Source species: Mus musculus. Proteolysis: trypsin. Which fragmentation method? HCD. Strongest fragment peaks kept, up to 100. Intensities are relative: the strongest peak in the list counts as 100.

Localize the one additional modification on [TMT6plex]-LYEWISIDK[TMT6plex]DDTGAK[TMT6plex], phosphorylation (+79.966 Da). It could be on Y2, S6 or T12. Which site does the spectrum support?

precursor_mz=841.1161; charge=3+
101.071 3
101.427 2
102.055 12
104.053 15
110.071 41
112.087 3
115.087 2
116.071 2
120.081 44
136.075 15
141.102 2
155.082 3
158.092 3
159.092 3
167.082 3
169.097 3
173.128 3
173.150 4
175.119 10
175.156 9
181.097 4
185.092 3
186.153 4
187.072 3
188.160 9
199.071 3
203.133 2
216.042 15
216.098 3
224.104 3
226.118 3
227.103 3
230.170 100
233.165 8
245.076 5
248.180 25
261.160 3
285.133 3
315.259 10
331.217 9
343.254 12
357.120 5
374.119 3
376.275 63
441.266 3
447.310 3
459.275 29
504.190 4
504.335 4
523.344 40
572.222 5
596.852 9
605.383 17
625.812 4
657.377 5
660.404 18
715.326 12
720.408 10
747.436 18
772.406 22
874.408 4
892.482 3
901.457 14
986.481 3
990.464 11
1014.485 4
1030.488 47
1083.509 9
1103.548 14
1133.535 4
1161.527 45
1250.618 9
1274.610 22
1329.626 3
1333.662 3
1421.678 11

The peptide is [TMT6plex]-LY[Phospho]EWISIDK[TMT6plex]DDTGAK[TMT6plex]; the site is Y2. Localization to Y2 is in line with b3 at 715.326 and b5 at 1014.485; localization to S6 is not. The site that agrees with y4 at 605.383, b3 at 715.326 and b10²⁺ at 901.457 is Y2 and not T12.

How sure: secure
Fragment matches:
| m/z | ion |
|---|---|
| 102.055 | immonium E |
| 136.075 | immonium Y |
| 159.092 | immonium W |
| 216.042 | immonium Y(ph) |
| 230.170 | tag ion |
| 315.259 | a1 |
| 343.254 | b1 |
| 376.275 | y1 |
| 447.310 | y2 |
| 504.335 | y3 |
| 596.852 | y7²⁺ |
| 605.383 | y4 |
| 715.326 | b3 |
| 720.408 | y5 |
| 901.457 | b10²⁺ |
| 1014.485 | b5 |
| 1083.509 | b6-H2O |
| 1329.626 | b8 |